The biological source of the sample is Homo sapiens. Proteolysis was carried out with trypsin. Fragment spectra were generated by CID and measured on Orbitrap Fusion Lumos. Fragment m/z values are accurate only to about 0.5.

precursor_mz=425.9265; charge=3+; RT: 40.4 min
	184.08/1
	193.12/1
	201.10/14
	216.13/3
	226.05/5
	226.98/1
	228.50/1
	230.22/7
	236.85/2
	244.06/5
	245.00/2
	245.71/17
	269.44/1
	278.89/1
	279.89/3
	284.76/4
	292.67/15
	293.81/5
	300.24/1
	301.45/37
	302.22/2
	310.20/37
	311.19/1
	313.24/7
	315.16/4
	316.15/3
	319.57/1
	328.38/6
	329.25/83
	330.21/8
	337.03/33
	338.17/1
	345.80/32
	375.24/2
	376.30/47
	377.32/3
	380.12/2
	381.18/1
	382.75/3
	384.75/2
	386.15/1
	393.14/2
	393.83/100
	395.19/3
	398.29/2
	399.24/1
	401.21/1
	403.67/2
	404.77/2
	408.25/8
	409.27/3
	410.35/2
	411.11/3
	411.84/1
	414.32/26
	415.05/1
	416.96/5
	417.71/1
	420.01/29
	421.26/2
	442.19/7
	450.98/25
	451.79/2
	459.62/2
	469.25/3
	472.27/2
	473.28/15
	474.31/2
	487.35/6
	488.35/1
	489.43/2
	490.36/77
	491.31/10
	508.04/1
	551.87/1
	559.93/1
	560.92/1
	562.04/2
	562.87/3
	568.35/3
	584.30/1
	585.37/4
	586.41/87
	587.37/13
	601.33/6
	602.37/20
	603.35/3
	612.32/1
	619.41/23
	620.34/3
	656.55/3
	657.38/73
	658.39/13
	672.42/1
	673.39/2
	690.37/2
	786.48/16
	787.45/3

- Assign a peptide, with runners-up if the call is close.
  [TMT6plex]-VASVAENK[TMT6plex], 99%

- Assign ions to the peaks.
  245.71: y_2 2+; 310.20: y_3 2+; 329.25: b_1 or b_5 2+; 345.80: y_4 2+; 376.30: y_1; 377.32: y_1 isotope; 393.83: b_6 2+; 420.01: precursor-H2O 3+; 450.98: b_7 2+; 473.28: y_2-NH3; 487.35: b_3; 488.35: b_3 isotope; 490.36: y_2; 491.31: y_2 isotope; 568.35: b_4-H2O; 586.41: b_4; 587.37: b_4 isotope; 601.33: y_3-H2O; 602.37: y_3-NH3; 603.35: y_3-NH3 isotope; 619.41: y_3; 620.34: y_3 isotope; 657.38: b_5; 658.39: b_5 isotope; 690.37: y_4; 786.48: b_6; 787.45: b_6 isotope

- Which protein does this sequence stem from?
  Nuclear pore complex protein Nup93 (NUP93, Q8N1F7), residues 612 to 619.

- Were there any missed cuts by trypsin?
  Missed sites: 0.